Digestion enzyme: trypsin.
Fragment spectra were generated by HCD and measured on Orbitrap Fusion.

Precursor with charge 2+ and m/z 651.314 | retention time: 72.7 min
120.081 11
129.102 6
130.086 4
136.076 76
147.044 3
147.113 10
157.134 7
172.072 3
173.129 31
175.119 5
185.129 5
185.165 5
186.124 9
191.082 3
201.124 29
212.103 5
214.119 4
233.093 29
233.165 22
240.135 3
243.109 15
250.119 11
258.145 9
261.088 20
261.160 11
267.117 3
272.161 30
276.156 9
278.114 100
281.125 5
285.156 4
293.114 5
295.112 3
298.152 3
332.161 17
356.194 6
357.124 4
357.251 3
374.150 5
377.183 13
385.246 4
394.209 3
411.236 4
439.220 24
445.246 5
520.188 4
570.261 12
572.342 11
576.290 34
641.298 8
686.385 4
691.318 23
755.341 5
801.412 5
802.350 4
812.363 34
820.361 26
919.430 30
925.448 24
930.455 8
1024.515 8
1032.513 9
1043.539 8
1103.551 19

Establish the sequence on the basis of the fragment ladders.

Given a precursor m/z of 651.314 and a charge of 2+, the neutral mass equals 1300.613 Da.

y ions read from the C-terminal end; the starting point is water plus a proton (19.018):
y1 147.113: +128.095 = K
y2 276.156: +129.043 = E
y3 439.220: +163.064 = Y
y4 570.261: +131.041 = M
y5 641.298: +71.037 = A
y6 755.341: +114.043 = N
y7 812.363: +57.022 = G
y8 925.448: +113.085 = L/I
y9 1024.515: +99.067 = V
MH+ minus the last y ion: 277.11 = a gap consistent with N + Y

Take a proton (1.007) as the start and read the b series from the N-terminus:
b2 278.114: +277.107 = a gap consistent with N + Y
b3 377.183: +99.069 = V

Combined: [gap 277.107]VLGNAMYEK. These steps give only the mass of each gap. I and L are not distinguished.

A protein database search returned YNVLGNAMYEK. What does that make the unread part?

277.107 Da is YN, whose residues add up to 277.106.
The whole peptide comes to 1300.612 Da, against 1300.613 measured.

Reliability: confident, 99%
Labelled peaks: 129.102 y1-H2O, 130.086 y1-NH3, 136.076 Imm-Y, 147.113 y1, 172.072 GN internal, 186.124 NV-CO internal, 214.119 NV internal, 243.109 GNA internal, 250.119 a2, 258.145 y2-H2O, 261.088 b2-NH3, 267.117 MY-CO internal, 276.156 y2, 278.114 b2, 285.156 LGN internal, 293.114 YE internal, 295.112 MY internal, 356.194 LGNA internal, 374.150 GNAM internal, 377.183 b3, 439.220 y3, 570.261 y4, 641.298 y5, 755.341 y6, 812.363 y7, 925.448 y8, 1024.515 y9